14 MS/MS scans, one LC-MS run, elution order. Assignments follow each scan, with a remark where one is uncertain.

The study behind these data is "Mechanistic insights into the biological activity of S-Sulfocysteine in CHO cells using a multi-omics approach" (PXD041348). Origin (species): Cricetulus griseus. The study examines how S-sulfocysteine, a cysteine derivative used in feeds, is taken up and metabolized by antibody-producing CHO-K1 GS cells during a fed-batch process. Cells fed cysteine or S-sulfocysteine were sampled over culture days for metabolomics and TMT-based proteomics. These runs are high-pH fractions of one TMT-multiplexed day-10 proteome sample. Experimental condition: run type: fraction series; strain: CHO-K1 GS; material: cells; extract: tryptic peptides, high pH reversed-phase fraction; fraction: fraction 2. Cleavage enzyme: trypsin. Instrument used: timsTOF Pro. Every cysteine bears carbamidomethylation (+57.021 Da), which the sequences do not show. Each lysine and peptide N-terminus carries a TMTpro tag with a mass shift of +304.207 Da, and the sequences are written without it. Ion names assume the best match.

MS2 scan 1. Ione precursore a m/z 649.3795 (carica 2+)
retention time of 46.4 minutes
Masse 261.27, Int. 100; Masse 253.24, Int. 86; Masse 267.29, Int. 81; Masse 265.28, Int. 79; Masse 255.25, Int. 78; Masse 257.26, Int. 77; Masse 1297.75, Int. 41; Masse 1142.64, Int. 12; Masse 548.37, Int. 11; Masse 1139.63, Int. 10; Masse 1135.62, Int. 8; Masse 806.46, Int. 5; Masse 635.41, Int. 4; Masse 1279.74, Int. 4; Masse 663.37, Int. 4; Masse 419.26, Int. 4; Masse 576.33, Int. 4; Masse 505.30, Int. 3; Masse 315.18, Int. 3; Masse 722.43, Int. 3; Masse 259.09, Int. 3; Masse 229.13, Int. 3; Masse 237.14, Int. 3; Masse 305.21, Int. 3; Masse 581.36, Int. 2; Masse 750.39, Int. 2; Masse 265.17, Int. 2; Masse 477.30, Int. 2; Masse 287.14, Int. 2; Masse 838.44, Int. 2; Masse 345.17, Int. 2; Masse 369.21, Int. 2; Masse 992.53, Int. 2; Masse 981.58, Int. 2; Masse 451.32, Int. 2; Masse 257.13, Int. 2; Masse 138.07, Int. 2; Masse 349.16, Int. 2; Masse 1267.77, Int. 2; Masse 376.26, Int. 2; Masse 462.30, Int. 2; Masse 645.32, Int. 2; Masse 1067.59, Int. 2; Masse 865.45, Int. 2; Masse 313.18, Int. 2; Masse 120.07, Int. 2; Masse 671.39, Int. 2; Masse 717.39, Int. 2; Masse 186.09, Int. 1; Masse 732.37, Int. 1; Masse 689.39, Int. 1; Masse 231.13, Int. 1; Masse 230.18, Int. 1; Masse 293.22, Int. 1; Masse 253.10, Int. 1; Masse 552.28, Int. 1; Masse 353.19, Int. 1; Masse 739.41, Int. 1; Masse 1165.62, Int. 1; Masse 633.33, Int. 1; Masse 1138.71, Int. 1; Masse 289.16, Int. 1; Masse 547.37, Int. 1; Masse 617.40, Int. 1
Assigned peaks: 451.32 is y1, 548.37 is y2, 635.41 is y3, 722.43 is y4, 376.26 is b1, 505.30 is b2, 576.33 is b3, 663.37 is b4, 750.39 is b5, 617.40 is y3-H2O, 732.37 is b5-H2O, 477.30 is a2
Peptide matches: {"AEASSPK": "high"}

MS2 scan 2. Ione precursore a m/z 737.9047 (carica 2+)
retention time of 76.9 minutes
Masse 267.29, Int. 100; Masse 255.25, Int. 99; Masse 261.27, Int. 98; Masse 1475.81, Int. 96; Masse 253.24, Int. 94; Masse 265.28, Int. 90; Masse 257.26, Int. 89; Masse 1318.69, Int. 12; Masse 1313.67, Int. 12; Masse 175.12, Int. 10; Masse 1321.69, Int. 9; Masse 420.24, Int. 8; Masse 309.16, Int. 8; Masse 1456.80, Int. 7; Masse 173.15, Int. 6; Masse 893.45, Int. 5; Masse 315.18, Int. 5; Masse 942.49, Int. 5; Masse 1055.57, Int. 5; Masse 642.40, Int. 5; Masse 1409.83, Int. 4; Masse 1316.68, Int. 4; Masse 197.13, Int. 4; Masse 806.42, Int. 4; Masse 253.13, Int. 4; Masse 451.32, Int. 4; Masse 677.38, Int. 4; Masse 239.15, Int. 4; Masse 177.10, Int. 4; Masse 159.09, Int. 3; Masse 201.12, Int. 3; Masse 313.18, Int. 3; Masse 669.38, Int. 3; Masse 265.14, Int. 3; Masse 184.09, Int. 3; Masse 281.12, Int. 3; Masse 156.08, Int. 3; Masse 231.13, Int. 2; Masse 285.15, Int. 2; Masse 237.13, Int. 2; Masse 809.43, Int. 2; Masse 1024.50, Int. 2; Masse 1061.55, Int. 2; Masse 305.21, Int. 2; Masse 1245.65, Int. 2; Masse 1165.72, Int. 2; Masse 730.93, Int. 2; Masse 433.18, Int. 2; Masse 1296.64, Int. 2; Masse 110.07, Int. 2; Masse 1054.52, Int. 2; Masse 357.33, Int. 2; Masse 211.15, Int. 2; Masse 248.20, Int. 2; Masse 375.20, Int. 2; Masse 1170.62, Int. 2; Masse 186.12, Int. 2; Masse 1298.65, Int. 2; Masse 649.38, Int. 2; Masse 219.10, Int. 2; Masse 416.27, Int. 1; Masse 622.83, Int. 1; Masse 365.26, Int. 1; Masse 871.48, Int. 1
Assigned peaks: 451.32 is y1, 669.38 is y3, 942.49 is y6, 1055.57 is y7, 420.24 is b1, 677.38 is b4, 806.42 is b5, 893.45 is b6, 1024.50 is b7, 649.38 is a4, 305.21 is tag ion
Peptide matches: {"DLGSESMK": "moderate"}

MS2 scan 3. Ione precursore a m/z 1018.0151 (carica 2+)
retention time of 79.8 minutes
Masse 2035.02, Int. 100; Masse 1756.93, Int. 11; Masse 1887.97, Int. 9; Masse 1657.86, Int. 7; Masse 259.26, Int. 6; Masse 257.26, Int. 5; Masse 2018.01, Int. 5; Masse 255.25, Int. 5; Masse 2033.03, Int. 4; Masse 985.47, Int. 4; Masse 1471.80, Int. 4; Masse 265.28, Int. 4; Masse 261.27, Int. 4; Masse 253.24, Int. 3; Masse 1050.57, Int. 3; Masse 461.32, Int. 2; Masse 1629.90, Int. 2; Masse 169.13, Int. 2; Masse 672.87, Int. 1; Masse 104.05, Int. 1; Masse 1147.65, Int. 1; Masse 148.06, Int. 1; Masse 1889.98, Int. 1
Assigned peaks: 148.06 is y1, 985.47 is y9, 461.32 is b1, 1050.57 is b6, 1471.80 is b10, 1657.86 is b12, 1756.93 is b13, 1887.97 is b14, 2035.02 is parent, 104.05 is imm(M)
Peptide matches: {"RPQYSNPPVQGEVME": "high"}

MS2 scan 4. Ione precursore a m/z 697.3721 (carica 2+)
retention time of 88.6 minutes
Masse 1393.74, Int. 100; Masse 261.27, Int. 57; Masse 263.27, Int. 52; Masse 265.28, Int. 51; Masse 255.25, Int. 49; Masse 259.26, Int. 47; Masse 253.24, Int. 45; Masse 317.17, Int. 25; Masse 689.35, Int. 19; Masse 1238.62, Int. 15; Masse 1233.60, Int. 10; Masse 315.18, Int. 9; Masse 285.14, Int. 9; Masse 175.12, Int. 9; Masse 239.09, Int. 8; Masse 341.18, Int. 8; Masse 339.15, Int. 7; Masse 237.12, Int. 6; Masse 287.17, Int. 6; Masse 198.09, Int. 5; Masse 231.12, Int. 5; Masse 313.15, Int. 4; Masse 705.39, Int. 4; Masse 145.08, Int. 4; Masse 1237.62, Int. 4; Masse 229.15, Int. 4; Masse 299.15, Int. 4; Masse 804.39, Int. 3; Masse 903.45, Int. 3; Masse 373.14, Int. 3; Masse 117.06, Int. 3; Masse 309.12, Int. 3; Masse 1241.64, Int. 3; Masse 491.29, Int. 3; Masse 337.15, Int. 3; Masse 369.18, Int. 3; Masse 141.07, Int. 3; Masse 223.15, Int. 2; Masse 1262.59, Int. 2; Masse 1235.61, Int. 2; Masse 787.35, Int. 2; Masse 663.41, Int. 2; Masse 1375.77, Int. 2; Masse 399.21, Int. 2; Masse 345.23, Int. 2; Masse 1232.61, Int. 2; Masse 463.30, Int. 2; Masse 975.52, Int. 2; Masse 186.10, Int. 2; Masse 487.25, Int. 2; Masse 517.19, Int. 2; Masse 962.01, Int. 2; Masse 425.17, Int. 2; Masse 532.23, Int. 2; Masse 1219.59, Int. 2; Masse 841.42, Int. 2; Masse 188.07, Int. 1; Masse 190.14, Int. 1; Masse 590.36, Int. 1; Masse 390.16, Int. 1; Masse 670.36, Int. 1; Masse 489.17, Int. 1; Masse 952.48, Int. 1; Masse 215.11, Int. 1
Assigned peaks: 175.12 is y1, 345.23 is y3, 689.35 is y7, 804.39 is y8, 903.45 is y9, 491.29 is b1, 590.36 is b2, 705.39 is b3, 787.35 is y8-NH3, 463.30 is a1, 1393.74 is parent
Peptide matches: {"WVDGTGEGLR": "moderate"}

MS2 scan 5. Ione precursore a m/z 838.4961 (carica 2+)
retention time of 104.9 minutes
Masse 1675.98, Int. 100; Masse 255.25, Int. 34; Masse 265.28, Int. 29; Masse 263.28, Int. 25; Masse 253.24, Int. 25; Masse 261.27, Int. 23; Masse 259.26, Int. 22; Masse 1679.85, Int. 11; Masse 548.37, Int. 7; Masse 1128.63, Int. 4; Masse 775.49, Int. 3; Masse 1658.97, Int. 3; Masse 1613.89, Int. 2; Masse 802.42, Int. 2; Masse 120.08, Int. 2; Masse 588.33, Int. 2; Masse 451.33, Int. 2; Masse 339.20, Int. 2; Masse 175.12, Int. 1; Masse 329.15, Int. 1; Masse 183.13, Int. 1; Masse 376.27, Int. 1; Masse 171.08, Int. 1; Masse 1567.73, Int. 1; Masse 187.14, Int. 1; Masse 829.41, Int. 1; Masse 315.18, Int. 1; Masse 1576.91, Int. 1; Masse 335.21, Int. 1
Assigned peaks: 451.33 is y1, 548.37 is y2, 775.49 is y4, 588.33 is b3, 802.42 is b5, 1128.63 is b8, 1675.98 is parent
Peptide matches: {"GPEVDVNLPK": "high"}

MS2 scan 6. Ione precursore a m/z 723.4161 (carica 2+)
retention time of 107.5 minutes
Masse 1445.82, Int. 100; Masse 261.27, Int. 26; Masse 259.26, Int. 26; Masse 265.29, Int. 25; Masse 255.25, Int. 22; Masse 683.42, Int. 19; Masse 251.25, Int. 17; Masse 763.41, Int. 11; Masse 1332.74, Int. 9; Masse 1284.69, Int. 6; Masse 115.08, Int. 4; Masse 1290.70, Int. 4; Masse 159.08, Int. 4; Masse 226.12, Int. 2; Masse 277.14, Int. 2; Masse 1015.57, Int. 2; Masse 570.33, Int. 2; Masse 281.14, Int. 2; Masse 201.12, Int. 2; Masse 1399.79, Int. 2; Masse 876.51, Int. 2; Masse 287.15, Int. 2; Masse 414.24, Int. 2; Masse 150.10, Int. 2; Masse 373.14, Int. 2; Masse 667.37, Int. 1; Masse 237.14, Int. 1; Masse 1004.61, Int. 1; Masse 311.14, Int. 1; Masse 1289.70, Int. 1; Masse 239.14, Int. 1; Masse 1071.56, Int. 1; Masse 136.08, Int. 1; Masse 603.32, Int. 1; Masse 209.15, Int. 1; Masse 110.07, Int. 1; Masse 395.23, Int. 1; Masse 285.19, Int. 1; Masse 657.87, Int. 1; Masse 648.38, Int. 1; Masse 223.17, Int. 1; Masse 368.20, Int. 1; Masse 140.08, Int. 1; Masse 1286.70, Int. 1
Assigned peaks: 414.24 is y4, 570.33 is y5, 683.42 is y6, 648.38 is b3, 763.41 is b4, 876.51 is b5, 657.87 is b9 2+, 1015.57 is b6-NH3, 1445.82 is parent
Peptide matches: {"TELDLRPQGL": "high"}

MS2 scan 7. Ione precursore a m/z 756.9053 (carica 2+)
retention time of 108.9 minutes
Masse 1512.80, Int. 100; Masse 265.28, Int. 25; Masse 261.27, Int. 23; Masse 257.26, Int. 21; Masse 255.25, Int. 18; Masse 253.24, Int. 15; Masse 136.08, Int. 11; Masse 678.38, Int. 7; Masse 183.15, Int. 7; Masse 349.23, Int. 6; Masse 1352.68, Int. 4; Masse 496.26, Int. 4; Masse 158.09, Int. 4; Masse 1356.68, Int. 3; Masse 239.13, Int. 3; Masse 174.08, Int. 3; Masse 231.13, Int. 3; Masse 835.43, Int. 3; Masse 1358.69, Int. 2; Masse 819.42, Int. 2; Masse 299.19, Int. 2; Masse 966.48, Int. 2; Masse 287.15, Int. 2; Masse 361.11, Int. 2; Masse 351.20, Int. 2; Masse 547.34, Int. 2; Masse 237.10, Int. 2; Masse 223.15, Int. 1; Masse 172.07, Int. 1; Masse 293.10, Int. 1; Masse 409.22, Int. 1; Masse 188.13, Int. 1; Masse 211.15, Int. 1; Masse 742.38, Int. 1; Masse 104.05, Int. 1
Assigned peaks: 409.22 is y3, 496.26 is y4, 835.43 is y7, 966.48 is y8, 547.34 is b2, 678.38 is b3, 158.09 is y1-NH3, 1512.80 is parent, 104.05 is imm(M), 136.08 is imm(Y)
Peptide matches: {"ELMPLESAYR": "moderate"}

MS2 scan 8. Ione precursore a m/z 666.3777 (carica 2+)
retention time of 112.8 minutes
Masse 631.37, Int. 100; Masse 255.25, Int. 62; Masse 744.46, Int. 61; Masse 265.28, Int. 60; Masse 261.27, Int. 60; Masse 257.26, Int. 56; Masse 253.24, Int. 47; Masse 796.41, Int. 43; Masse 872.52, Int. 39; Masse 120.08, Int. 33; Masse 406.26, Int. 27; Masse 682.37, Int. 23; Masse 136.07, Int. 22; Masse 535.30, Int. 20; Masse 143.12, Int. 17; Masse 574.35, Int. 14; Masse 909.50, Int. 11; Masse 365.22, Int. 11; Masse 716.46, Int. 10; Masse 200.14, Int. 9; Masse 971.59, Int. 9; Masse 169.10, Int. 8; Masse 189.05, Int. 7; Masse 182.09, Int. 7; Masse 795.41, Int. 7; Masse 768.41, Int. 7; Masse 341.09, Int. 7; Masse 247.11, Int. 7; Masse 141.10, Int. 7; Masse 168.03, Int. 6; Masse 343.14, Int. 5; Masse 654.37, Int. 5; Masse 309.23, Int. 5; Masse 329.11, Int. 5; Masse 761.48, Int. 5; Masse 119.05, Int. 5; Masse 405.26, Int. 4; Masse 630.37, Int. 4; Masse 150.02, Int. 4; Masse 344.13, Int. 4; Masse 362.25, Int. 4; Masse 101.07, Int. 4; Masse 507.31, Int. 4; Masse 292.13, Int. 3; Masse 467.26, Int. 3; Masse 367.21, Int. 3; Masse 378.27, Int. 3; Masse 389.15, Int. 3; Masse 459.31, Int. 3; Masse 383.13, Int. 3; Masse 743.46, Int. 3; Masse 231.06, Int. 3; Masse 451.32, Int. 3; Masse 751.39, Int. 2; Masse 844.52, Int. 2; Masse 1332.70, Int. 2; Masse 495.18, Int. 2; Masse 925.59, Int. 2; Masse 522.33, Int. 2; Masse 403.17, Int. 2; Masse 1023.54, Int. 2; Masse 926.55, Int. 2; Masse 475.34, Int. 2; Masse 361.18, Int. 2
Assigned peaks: 406.26 is b1, 574.35 is b3, 631.37 is b4, 744.46 is b5, 872.52 is b6, 971.59 is b7, 231.06 is y2-NH3, 378.27 is a1, 716.46 is a5, 844.52 is a6, 467.26 is internal PAGLQ, 101.07 is imm(Q)
Peptide matches: {"TPAGLQVLND": "high"}

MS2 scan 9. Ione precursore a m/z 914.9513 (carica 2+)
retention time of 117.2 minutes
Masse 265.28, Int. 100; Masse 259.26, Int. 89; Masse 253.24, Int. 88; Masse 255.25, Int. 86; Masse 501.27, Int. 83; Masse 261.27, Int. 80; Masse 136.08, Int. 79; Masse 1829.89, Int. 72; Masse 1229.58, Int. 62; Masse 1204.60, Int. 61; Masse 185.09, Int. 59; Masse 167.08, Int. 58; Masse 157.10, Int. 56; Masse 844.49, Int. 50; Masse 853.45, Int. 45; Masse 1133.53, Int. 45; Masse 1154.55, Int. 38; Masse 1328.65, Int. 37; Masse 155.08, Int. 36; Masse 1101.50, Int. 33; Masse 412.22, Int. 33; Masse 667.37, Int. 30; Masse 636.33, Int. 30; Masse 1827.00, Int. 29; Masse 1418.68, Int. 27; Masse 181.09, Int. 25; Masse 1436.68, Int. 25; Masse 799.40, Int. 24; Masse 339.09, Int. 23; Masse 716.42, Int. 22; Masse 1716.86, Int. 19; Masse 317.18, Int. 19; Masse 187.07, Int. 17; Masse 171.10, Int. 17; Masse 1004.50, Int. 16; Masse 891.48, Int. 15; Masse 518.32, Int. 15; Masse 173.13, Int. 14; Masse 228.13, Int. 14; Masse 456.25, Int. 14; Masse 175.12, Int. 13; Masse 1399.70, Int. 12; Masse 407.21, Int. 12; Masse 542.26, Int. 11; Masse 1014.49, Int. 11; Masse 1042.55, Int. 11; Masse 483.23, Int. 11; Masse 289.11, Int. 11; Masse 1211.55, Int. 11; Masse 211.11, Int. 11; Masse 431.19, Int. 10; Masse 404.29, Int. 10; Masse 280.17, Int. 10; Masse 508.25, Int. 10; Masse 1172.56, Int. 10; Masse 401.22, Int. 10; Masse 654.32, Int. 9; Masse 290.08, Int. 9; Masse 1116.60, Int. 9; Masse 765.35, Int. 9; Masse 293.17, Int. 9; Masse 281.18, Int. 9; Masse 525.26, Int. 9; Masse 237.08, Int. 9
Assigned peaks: 317.18 is y3, 501.27 is y5, 636.33 is b3, 799.40 is b4, 1014.49 is b6, 1172.56 is b8, 1229.58 is b9, 1328.65 is b10, 187.07 is y2-NH3, 1154.55 is b8-H2O, 228.13 is internal AGV, 412.22 is internal PSLN, 136.08 is imm(Y)
Peptide matches: {"MAEYTNSAGVPSLNA": "very high"}

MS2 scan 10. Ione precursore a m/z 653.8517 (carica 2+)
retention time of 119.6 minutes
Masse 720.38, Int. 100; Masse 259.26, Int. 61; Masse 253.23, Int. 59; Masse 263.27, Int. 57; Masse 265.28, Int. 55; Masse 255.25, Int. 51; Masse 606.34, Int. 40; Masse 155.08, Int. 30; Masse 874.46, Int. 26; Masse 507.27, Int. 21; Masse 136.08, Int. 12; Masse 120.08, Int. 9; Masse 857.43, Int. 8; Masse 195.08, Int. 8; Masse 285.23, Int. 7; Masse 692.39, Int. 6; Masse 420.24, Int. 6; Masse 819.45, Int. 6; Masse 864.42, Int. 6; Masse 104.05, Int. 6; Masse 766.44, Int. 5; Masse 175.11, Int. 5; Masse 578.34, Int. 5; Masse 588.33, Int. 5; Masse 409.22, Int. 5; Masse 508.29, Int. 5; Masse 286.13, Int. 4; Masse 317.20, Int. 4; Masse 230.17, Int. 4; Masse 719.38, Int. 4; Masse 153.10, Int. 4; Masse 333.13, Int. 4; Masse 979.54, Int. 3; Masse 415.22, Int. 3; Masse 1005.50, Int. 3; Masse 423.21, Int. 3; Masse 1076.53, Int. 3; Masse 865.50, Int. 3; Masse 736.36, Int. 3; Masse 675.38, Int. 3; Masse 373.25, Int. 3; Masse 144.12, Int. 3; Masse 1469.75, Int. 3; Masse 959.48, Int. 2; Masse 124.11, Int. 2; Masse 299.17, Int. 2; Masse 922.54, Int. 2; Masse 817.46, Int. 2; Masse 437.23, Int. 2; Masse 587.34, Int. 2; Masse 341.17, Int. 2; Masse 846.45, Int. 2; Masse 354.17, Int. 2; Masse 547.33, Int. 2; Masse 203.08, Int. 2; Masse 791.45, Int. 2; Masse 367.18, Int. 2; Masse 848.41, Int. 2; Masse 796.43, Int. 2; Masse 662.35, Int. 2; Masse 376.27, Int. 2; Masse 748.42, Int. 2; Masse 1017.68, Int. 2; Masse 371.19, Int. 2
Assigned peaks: 420.24 is b1, 507.27 is b2, 606.34 is b3, 720.38 is b4, 874.46 is b6, 1005.50 is b7, 1076.53 is b8, 588.33 is b3-H2O, 857.43 is b6-NH3, 578.34 is a3, 692.39 is a4, 104.05 is imm(M)
Peptide matches: {"DSVNPGMAVL": "very high"}

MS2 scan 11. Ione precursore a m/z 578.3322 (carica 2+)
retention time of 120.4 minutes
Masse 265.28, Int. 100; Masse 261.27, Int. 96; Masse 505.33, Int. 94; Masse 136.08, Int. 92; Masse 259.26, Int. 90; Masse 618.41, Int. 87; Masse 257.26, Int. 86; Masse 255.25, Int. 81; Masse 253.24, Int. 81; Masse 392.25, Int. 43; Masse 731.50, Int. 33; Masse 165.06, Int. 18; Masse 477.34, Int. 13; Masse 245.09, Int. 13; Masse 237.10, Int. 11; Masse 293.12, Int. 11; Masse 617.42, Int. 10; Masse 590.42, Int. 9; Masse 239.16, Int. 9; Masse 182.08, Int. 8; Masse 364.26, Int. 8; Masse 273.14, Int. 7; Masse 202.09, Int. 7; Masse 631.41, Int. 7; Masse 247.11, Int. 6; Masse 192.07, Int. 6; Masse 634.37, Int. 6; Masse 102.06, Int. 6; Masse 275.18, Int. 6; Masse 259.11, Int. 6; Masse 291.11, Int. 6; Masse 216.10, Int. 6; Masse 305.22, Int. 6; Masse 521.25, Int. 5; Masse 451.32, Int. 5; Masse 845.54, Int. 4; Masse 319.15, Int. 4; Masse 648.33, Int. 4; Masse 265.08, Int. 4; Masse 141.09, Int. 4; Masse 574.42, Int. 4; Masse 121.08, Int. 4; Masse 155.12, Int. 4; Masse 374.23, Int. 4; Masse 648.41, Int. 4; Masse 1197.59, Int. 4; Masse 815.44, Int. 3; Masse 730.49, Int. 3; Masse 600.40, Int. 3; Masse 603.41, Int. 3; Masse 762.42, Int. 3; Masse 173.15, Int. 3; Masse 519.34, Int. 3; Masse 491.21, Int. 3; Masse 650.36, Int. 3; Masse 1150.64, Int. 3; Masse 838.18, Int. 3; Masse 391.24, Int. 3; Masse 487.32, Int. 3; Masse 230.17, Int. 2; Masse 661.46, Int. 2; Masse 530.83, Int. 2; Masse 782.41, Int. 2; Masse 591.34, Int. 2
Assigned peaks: 182.08 is y1, 392.25 is b1, 505.33 is b2, 618.41 is b3, 731.50 is b4, 845.54 is b5, 293.12 is y2-H2O, 487.32 is b2-H2O, 600.40 is b3-H2O, 477.34 is a2, 590.42 is a3, 136.08 is imm(Y)
Peptide matches: {"SIILNEY": "high", "SLILNEY": "very low"}
The I/L forms fit the peaks equally well.

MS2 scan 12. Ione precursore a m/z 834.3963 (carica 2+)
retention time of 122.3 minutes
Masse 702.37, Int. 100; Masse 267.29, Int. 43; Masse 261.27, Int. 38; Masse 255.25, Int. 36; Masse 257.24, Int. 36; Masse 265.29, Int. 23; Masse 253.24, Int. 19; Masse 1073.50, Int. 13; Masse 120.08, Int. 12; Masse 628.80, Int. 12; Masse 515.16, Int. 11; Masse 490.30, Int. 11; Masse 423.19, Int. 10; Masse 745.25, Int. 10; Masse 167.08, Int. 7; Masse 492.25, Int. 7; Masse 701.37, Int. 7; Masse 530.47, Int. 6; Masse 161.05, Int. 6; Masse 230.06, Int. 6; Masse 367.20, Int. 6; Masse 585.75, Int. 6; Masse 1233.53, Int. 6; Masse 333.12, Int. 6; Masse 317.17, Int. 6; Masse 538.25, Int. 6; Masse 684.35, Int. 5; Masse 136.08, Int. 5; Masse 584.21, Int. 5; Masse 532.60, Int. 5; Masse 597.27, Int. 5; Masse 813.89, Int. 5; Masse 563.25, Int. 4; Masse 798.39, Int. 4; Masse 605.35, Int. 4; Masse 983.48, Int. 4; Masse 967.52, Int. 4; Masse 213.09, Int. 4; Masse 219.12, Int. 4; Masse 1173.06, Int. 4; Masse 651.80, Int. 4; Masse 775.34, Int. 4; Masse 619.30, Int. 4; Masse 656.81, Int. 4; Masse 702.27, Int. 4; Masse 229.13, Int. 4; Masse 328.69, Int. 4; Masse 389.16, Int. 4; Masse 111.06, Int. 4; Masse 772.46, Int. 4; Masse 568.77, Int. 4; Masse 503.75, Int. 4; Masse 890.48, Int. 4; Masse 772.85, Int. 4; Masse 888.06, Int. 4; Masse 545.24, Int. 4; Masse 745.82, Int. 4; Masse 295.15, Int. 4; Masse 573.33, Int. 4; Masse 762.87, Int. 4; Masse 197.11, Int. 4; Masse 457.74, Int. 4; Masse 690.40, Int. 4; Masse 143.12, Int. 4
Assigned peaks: -
Peptide matches: not identified

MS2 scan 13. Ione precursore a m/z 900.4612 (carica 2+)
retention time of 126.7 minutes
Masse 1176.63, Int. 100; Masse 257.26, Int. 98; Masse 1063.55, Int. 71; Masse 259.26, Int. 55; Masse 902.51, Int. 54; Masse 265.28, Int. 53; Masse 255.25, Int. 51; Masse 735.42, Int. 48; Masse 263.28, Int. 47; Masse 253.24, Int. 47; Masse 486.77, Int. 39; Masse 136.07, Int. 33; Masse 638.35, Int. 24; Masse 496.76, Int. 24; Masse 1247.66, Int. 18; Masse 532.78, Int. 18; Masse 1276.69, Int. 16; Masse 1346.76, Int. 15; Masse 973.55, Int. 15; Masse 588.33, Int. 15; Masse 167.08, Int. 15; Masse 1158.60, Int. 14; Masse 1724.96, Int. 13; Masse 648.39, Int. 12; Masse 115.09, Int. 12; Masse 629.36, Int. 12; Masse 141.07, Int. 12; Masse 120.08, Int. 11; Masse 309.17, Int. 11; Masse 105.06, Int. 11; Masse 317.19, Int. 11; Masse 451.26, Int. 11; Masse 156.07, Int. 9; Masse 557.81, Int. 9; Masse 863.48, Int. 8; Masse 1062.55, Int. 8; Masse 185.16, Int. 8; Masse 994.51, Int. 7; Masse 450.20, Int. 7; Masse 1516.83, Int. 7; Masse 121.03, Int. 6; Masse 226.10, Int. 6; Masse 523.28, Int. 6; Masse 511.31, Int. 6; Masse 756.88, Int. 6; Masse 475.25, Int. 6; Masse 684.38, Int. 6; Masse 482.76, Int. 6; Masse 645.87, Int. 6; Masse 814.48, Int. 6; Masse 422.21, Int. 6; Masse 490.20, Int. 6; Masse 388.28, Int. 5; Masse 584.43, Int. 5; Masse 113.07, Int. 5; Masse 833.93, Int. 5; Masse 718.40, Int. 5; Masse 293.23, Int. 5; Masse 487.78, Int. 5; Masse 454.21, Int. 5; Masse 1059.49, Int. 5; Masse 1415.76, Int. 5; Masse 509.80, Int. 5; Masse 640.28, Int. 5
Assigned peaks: 648.39 is b3, 735.42 is b4, 1063.55 is b7, 1176.63 is b8, 1158.60 is b8-H2O, 1415.76 is b11-H2O, 450.20 is internal ASQY, 136.07 is imm(Y)
Peptide matches: {"LTESPCALVASQYG": "low"}

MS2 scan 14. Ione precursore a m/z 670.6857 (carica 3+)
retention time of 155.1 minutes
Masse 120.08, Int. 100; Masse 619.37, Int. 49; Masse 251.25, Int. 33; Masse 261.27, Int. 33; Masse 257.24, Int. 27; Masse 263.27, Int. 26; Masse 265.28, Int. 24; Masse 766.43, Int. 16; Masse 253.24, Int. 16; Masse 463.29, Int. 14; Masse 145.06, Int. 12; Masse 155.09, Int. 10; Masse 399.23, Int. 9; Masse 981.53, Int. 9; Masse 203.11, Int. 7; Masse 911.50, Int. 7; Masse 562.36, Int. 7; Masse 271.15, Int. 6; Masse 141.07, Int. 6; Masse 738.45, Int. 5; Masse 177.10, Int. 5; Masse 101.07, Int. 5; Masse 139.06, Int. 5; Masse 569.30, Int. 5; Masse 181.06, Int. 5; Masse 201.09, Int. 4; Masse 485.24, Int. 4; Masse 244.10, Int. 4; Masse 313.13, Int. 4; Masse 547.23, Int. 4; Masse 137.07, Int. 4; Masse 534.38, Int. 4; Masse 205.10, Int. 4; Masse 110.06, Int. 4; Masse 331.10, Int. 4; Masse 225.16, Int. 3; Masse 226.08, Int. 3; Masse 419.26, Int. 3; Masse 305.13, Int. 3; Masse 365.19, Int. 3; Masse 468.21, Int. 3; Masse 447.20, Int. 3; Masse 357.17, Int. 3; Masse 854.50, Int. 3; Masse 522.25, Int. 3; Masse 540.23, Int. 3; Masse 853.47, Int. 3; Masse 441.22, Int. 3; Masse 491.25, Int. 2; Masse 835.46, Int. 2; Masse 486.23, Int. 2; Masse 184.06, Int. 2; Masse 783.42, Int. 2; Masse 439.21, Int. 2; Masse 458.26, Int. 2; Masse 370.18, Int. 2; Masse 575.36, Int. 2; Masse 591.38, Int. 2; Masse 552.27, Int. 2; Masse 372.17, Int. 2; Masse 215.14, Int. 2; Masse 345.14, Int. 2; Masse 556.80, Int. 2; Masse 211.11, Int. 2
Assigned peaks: 463.29 is b2, 562.36 is b3, 619.37 is b4, 766.43 is b5, 853.47 is b6, 981.53 is b8, 201.09 is y2-NH3, 835.46 is b6-H2O, 591.38 is a4, 738.45 is a5, 345.14 is internal SGAE, 372.17 is internal ELE, 120.08 is imm(F)
Peptide matches: {"GTVGFSGAELENLVNQA": "low"}